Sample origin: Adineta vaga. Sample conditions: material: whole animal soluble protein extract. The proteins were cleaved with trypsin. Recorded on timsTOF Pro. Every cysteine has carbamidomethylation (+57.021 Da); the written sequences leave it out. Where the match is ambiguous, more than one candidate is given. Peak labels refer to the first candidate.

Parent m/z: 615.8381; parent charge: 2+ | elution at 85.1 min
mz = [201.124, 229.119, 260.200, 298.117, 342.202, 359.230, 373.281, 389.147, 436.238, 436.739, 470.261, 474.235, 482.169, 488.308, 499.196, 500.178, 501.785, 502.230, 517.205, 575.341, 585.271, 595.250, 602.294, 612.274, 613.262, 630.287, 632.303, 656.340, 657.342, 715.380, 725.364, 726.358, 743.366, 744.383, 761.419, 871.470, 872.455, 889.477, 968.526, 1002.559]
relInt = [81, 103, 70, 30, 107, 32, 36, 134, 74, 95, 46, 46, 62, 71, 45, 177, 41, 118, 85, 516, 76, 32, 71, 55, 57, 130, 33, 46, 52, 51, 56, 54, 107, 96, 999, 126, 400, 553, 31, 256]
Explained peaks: 260.200: y2 | 373.281: y3 | 488.308: y4 | 575.341: y5 | 761.419: y6 | 889.477: y7 | 1002.559: y8 | 501.785: y8²⁺ | 229.119: b2 | 342.202: b3 | 470.261: b4 | 656.340: b5 | 743.366: b6 | 871.470: y7-H2O | 872.455: y7-NH3 | 436.238: y7-H2O²⁺ | 725.364: b6-H2O | 201.124: a2 | 715.380: a6 | 389.147: int WSD | 502.230: int WSDI | 517.205: int QWSD
Potential peptides:
1. DLLQWSDIIK [0.99]
Theoretical neutral mass: 1229.6656 Da | Precursor mass error: -3.2 ppm | Bonds covered: 7 of 9 | Measured neutral mass: 1229.662 Da